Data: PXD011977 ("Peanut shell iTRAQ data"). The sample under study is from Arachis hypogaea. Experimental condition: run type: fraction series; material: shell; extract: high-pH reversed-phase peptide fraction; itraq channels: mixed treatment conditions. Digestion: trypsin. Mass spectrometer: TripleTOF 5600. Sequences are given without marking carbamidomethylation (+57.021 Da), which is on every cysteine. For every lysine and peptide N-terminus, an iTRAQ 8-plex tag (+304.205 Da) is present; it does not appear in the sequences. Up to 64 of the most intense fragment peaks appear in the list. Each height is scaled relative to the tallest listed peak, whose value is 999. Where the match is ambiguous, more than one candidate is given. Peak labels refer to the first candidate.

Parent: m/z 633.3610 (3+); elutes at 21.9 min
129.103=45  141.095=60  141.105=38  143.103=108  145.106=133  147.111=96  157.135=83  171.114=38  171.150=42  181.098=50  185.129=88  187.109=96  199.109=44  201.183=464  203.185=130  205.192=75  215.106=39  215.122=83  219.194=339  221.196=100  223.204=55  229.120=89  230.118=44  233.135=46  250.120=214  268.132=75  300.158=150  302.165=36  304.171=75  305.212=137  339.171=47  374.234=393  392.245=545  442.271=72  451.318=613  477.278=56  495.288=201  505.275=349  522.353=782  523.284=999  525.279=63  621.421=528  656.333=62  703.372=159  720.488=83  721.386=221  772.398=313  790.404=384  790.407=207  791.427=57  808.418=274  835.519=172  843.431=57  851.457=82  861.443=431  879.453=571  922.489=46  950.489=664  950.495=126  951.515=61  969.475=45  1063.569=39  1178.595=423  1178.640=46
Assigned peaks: internal AL-28 (157.135), internal VA (171.114), internal PT-18 (181.098), internal AL (185.129), internal PT (199.109), internal LD (229.120), intact tag (305.212), b1 (392.245), y1 (451.318), a2 (495.288), b2-18 (505.275), y2 (522.353), b2 (523.284), y3 (621.421), b4-18 (703.372), y4 (720.488), b4 (721.386), b5-18 (790.407), b5 (808.418), y5 (835.519), a6 (851.457), b6-18 (861.443), b6 (879.453), a7 (922.489), b7 (950.489), b8 (1063.569), b9 (1178.595)
First choice: SMPTSAALDVVAK
ID confidence: secure
Mods: only the fixed ones
Chemical formula: C69[13C]14H144N20[15N]2O25S
Precursor mass error: -10.1 ppm
Bonds covered: 11 of 12
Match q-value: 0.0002
Protein match: phosphoglucomutase (alpha-D-glucose-1,6-bisphosphate-dependent) (Ahy_A05g022320, A0A444Z2W0)
Protein positions: 345-357
Observed mass: 1897.061 Da
Order not fixed by the main ion series: P3-T4